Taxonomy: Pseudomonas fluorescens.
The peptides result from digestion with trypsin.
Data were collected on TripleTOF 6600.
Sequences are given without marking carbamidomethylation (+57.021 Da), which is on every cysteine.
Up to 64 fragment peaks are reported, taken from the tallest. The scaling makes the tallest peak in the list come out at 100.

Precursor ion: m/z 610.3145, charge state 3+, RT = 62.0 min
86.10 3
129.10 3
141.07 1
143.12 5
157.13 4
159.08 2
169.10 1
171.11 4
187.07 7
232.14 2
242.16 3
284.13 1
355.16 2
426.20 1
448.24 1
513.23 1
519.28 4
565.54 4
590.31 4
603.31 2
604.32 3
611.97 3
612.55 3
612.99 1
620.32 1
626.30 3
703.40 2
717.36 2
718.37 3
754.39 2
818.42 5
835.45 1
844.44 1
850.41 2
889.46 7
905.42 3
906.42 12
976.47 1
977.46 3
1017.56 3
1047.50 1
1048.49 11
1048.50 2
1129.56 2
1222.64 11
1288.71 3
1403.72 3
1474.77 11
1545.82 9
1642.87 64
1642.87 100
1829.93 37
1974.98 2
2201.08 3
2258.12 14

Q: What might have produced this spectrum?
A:
1) ADPAADSALKADLAATEAK - 99%

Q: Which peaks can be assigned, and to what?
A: immonium L/I = 86.10; y1-H2O = 129.10; a2 = 159.08; b2 = 187.07; b3 = 284.13; b4 = 355.16; b5 = 426.20; y4 = 448.24; y5 = 519.28; y6 = 590.31; precursor-H2O^3 = 604.32; b13^2 = 620.32; y7 = 703.40; y8 = 818.42; y9 = 889.46; y10 = 1017.56; y13 = 1288.71; y14 = 1403.72; y15 = 1474.77; y16 = 1545.82; y17 = 1642.87

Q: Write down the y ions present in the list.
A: y4, y5, y6, y7, y8, y9, y10, y13, y14, y15, y16 and y17.